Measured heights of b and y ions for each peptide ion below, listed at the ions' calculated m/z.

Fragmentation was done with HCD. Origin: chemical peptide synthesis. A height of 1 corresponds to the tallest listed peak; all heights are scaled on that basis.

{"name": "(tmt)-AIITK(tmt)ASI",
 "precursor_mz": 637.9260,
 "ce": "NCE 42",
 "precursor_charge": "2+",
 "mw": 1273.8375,
 "mzs": [301.207, 414.291, 527.375, 748.477, 628.423, 493.344, 861.561, 528.863, 647.429, 572.379, 974.645, 219.134],
 "intensities": [1.00, 0.85, 0.40, 0.22, 0.18, 0.17, 0.15, 0.11, 0.11, 0.10, 0.07, 0.01],
 "ann": ["b1", "b2", "b3", "y5", "b4", "b5²⁺", "y6", "b6²⁺", "y4", "b7²⁺", "y7", "y2"]}

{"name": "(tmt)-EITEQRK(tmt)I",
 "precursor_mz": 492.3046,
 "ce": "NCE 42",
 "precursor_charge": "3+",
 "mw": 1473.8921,
 "mzs": [387.263, 359.213, 472.297, 489.360, 573.345, 702.387, 558.851, 830.446, 502.309, 493.777, 986.547, 132.102, 1003.610, 323.234],
 "intensities": [1.00, 0.84, 0.61, 0.53, 0.53, 0.48, 0.25, 0.17, 0.16, 0.11, 0.10, 0.06, 0.06, 0.04],
 "ann": ["y4²⁺", "b1", "b2", "y2", "b3", "b4", "y7²⁺", "b5", "y6²⁺", "b6²⁺", "b6", "y1", "y6", "y3²⁺"]}

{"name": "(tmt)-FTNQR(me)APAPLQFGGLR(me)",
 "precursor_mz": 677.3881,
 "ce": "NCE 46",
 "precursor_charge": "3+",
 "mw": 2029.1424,
 "mzs": [189.135, 377.239, 565.319, 592.329, 478.286, 1069.615, 720.388, 901.525, 563.330, 416.262, 691.389, 445.756, 670.388, 481.274, 734.417, 804.473, 1140.652, 613.846, 972.562, 359.240, 529.801, 827.463, 302.219, 451.266, 836.462, 1129.632],
 "intensities": [1.00, 0.50, 0.50, 0.36, 0.29, 0.26, 0.24, 0.21, 0.19, 0.18, 0.16, 0.15, 0.11, 0.10, 0.10, 0.09, 0.09, 0.07, 0.07, 0.05, 0.05, 0.04, 0.03, 0.02, 0.02, 0.02],
 "ann": ["y1", "b1", "b8²⁺", "b3", "b2", "y10", "b4", "y8", "y5", "y4", "y6", "b5²⁺", "b10²⁺", "b6²⁺", "b11²⁺", "y7", "y11", "b9²⁺", "y9", "y3", "b7²⁺", "y15²⁺", "y2", "y8²⁺", "b13²⁺", "b8"]}

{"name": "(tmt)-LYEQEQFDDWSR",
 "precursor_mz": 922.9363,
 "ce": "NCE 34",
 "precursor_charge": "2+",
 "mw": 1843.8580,
 "mzs": [448.230, 563.257, 343.254, 1397.642, 635.360, 506.318, 175.119, 892.461, 1502.618, 1282.615, 763.419, 1020.520, 1210.512, 1339.555, 953.411, 1082.454, 262.151, 825.353, 678.284, 1167.588, 1670.754],
 "intensities": [1.00, 0.53, 0.46, 0.30, 0.29, 0.24, 0.23, 0.20, 0.19, 0.18, 0.17, 0.15, 0.11, 0.11, 0.10, 0.09, 0.08, 0.08, 0.05, 0.04, 0.04],
 "ann": ["y3", "y4", "b1", "b9", "b3", "b2", "y1", "b5", "y11", "b8", "b4", "b6", "y9", "y10", "y7", "y8", "y2", "y6", "y5", "b7", "b11"]}

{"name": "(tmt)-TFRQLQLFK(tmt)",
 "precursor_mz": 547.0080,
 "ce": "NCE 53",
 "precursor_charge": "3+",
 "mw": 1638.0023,
 "mzs": [331.218, 376.276, 523.344, 478.286, 317.697, 634.387, 636.428, 381.727, 502.298, 438.269, 875.530, 762.446, 764.487, 1003.589, 877.571],
 "intensities": [1.00, 0.86, 0.55, 0.51, 0.48, 0.41, 0.16, 0.14, 0.13, 0.08, 0.07, 0.04, 0.04, 0.03, 0.02],
 "ann": ["b1", "y1", "y2", "b2", "b3²⁺", "b3", "y3", "b4²⁺", "b6²⁺", "b5²⁺", "b5", "b4", "y4", "b6", "y5"]}

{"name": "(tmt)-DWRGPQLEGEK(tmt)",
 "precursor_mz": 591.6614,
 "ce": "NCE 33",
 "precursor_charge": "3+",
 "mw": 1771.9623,
 "mzs": [714.893, 345.197, 562.340, 376.276, 691.382, 344.192, 606.322, 804.466, 485.259, 346.195, 372.703, 421.230, 505.318, 699.354, 531.276, 541.801, 1086.599, 621.854, 634.833, 687.378, 1029.578],
 "intensities": [1.00, 0.86, 0.71, 0.39, 0.36, 0.29, 0.29, 0.18, 0.14, 0.11, 0.11, 0.11, 0.11, 0.11, 0.07, 0.07, 0.07, 0.04, 0.04, 0.04, 0.04],
 "ann": ["y10²⁺", "b1", "y3", "y1", "y4", "b3²⁺", "b8²⁺", "y5", "b6²⁺", "y4²⁺", "b4²⁺", "b5²⁺", "y2", "b10²⁺", "b2", "b7²⁺", "y8", "y9²⁺", "b9²⁺", "b3", "y7"]}

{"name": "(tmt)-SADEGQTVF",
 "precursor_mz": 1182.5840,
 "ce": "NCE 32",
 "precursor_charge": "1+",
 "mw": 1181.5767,
 "mzs": [503.266, 817.389, 918.437, 632.309, 1017.505, 689.330, 317.202, 388.239],
 "intensities": [1.00, 0.88, 0.86, 0.52, 0.49, 0.35, 0.19, 0.19],
 "ann": ["b3", "b6", "b7", "b4", "b8", "b5", "b1", "b2"]}

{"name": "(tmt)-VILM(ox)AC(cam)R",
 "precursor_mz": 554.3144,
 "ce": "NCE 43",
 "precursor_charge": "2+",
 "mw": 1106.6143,
 "mzs": [329.239, 442.323, 175.119, 555.407, 406.187, 335.150, 702.442, 773.479],
 "intensities": [1.00, 0.89, 0.79, 0.73, 0.25, 0.13, 0.09, 0.02],
 "ann": ["b1", "b2", "y1", "b3", "y3", "y2", "b4", "b5"]}

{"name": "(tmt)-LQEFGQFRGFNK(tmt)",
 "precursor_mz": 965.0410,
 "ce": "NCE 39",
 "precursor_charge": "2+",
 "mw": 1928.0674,
 "mzs": [343.254, 600.355, 376.276, 471.313, 694.409, 747.424, 932.504, 665.367, 490.319, 804.445, 1329.727, 1182.658, 1079.572, 637.387, 1458.769, 1586.828, 618.340, 777.407, 793.917, 850.510, 591.833, 997.578, 1235.673],
 "intensities": [1.00, 0.75, 0.68, 0.65, 0.58, 0.32, 0.32, 0.25, 0.24, 0.24, 0.22, 0.17, 0.15, 0.12, 0.12, 0.12, 0.10, 0.09, 0.09, 0.08, 0.07, 0.07, 0.07],
 "ann": ["b1", "b3", "y1", "b2", "y4", "b4", "b6", "y9²⁺", "y2", "b5", "y9", "y8", "b7", "y3", "y10", "y11", "b8²⁺", "b11²⁺", "y11²⁺", "y5", "y8²⁺", "y6", "b8"]}

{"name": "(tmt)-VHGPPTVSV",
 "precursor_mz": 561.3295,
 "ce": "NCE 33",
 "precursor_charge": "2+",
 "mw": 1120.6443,
 "mzs": [409.740, 310.690, 523.319, 459.274, 466.298, 502.790, 205.118, 329.239, 599.340, 917.541, 620.372, 818.472, 359.216, 118.086, 304.187, 502.287],
 "intensities": [1.00, 0.72, 0.67, 0.44, 0.44, 0.36, 0.33, 0.13, 0.13, 0.13, 0.10, 0.10, 0.08, 0.05, 0.05, 0.05],
 "ann": ["b6²⁺", "b4²⁺", "b3", "b7²⁺", "b2", "b8²⁺", "y2", "b1", "y6", "b7", "b4", "b6", "b5²⁺", "y1", "y3", "y5"]}

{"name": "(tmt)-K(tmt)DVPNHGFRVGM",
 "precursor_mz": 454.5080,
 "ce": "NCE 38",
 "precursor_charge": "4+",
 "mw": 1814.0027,
 "mzs": [351.731, 506.813, 666.339, 401.265, 609.318, 449.792, 402.203, 150.058, 803.398, 294.218, 462.249, 702.455, 207.080, 402.905, 383.898, 917.441, 306.148, 451.927, 503.961, 603.853, 801.523],
 "intensities": [1.00, 0.53, 0.46, 0.41, 0.12, 0.10, 0.09, 0.05, 0.05, 0.04, 0.04, 0.04, 0.03, 0.03, 0.02, 0.02, 0.01, 0.01, 0.01, 0.01, 0.01],
 "ann": ["b2²⁺", "b5²⁺", "y6", "b3²⁺", "y5", "b4²⁺", "y7²⁺", "y1", "y7", "b1²⁺", "y4", "b2", "y2", "b7³⁺", "b6³⁺", "y8", "y3", "b8³⁺", "b9³⁺", "b7²⁺", "b3"]}

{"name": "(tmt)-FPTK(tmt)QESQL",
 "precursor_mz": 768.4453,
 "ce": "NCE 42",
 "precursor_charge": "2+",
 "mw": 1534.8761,
 "mzs": [377.239, 1159.652, 595.353, 466.802, 530.831, 638.869, 575.339, 961.552, 474.291, 1062.599, 702.898, 132.102, 260.160, 347.193],
 "intensities": [1.00, 0.29, 0.17, 0.11, 0.10, 0.09, 0.08, 0.08, 0.05, 0.05, 0.04, 0.02, 0.02, 0.02],
 "ann": ["b1", "y8", "b6²⁺", "b4²⁺", "b5²⁺", "b7²⁺", "b3", "y6", "b2", "y7", "b8²⁺", "y1", "y2", "y3"]}

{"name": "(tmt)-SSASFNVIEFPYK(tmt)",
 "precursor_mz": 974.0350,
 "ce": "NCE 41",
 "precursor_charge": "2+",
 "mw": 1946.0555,
 "mzs": [823.415, 636.392, 376.276, 562.303, 475.271, 404.234, 922.483, 317.202, 709.372, 783.460, 539.339, 1035.567, 1164.610, 912.503, 1025.587, 1311.678],
 "intensities": [1.00, 0.83, 0.63, 0.62, 0.44, 0.42, 0.39, 0.34, 0.33, 0.23, 0.16, 0.14, 0.11, 0.06, 0.04, 0.01],
 "ann": ["b6", "y3", "y1", "b4", "b3", "b2", "b7", "b1", "b5", "y4", "y2", "b8", "b9", "y5", "y6", "b10"]}

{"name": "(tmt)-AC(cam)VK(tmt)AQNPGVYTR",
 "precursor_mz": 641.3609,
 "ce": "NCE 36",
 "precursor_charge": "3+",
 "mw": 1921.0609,
 "mzs": [615.855, 692.892, 175.119, 692.373, 742.426, 558.834, 811.438, 874.482, 301.207, 459.286, 806.416, 494.804, 1005.511, 461.238, 934.474, 681.888, 823.958, 560.306, 731.422, 439.230, 595.320, 1230.703, 276.167, 664.381, 346.690, 538.298, 1362.769],
 "intensities": [1.00, 0.75, 0.68, 0.60, 0.48, 0.44, 0.31, 0.28, 0.23, 0.23, 0.23, 0.21, 0.19, 0.17, 0.17, 0.15, 0.15, 0.10, 0.10, 0.09, 0.07, 0.06, 0.05, 0.05, 0.04, 0.03, 0.03],
 "ann": ["b7²⁺", "b9²⁺", "y1", "y6", "b10²⁺", "b6²⁺", "y12²⁺", "b12²⁺", "b1", "b4²⁺", "y7", "b5²⁺", "y9", "b2", "y8", "y10²⁺", "b11²⁺", "b3", "y11²⁺", "y3", "y5", "b7", "y2", "b8²⁺", "y6²⁺", "y4", "y10"]}